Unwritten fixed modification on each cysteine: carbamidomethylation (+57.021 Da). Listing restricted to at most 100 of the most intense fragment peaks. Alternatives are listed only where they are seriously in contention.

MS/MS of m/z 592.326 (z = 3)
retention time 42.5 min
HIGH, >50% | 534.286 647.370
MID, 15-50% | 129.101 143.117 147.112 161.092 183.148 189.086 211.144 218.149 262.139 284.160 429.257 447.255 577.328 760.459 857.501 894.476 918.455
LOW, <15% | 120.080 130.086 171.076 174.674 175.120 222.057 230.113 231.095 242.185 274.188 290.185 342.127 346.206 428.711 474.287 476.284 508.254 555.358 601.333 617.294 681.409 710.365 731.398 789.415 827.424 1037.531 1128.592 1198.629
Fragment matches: imm(F) = 120.08 | y1-H2O = 129.10 | y1-NH3 = 130.09 | y1 = 147.11 | a2 = 161.09 | b2-H2O = 171.08 | internal PL-CO = 183.15 | b2 = 189.09 | internal PL = 211.14 | y2 = 218.15 | internal TQ = 230.11 | internal LK = 242.19 | b3-H2O = 284.16 | internal PDE = 342.13 | y3 = 346.21 | y8++ = 429.26 | y4 = 447.26 | internal SLKF = 476.28 | b9++ = 508.25 | y5 = 534.29 | b5 = 577.33 | y6 = 647.37 | y7 = 760.46 | b7 = 789.42 | y8 = 857.50 | b8 = 918.46 | b10 = 1128.59 | y11 = 1198.63
Sequences that fit:
  TSLKFPDEPLISTQAK (prob. 0.99)
Mods: none; Molecular formula: C80H131N19O26; Theoretical neutral mass: 1773.9513 Da; Intensity explained: 78%; Bond coverage: 11 of 15; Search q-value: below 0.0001; From protein: Rho-associated protein kinase let-502 (let-502, P92199); Location: 287-302; Species: Caenorhabditis elegans; Neutral mass: 1773.956 Da

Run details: Organism(s): Caenorhabditis elegans. Conditions of this sample: material: embryos; treatment: heat stress (26 °C); extract: GFP-Trap immunoprecipitation. Enzyme used for proteolysis: trypsin. Precursors were fragmented using HCD; instrument: Orbitrap Exploris 480.